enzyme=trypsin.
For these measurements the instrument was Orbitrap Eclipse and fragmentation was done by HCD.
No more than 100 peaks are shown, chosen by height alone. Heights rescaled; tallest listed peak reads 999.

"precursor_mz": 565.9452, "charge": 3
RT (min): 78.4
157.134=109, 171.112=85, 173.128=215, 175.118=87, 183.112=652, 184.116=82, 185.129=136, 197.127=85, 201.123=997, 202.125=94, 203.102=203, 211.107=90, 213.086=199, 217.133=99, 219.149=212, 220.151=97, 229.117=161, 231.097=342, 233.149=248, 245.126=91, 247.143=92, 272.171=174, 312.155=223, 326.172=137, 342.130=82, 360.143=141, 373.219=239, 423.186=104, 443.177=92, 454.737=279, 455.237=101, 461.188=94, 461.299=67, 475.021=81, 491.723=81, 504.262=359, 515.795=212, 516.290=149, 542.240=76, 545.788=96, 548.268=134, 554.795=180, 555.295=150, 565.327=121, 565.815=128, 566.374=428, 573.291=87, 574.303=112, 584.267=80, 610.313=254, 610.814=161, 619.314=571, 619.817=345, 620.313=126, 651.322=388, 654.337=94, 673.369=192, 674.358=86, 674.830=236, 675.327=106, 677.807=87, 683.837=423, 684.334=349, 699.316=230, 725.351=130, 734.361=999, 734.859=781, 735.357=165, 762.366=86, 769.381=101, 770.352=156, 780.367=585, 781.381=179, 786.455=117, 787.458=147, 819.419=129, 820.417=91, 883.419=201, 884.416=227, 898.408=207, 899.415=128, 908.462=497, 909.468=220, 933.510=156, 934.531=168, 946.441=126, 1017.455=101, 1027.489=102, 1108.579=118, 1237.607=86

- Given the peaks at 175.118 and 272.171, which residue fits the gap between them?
  A residue mass of 97.053, that of proline (P), matches the observed gap of 97.053.

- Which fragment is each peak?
  175.118 is y1 | 201.123 is a2 | 202.125 is a2+i | 203.102 is int(TE-CO) | 211.107 is b2-H2O | 213.086 is int(TE-H2O) | 229.117 is b2 | 231.097 is int(TE) | 272.171 is y2 | 312.155 is b3-H2O | 326.172 is y5²⁺ | 373.219 is y3 | 454.737 is y7²⁺ | 455.237 is y7²⁺+i | 461.188 is int(TEET) | 504.262 is y4 | 545.788 is y9-H2O²⁺ | 554.795 is y9²⁺ | 555.295 is y9²⁺+i | 610.313 is y10-H2O²⁺ | 610.814 is y10-H2O²⁺+i | 619.314 is y10²⁺ | 619.817 is y10²⁺+i | 620.313 is y10²⁺+2i | 651.322 is y5 | 674.830 is y11-H2O²⁺ | 675.327 is y11-H2O²⁺+i | 683.837 is y11²⁺ | 684.334 is y11²⁺+i | 725.351 is y12-H2O²⁺ | 734.361 is y12²⁺ | 734.859 is y12²⁺+i | 735.357 is y12²⁺+2i | 762.366 is y6-H2O | 770.352 is b7-H2O | 780.367 is y6 | 908.462 is y7 | 909.468 is y7+i | 1027.489 is b9-H2O | 1108.579 is y9 | 1237.607 is y10

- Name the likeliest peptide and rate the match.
  1. EVTEETVKEFMTPR: 99%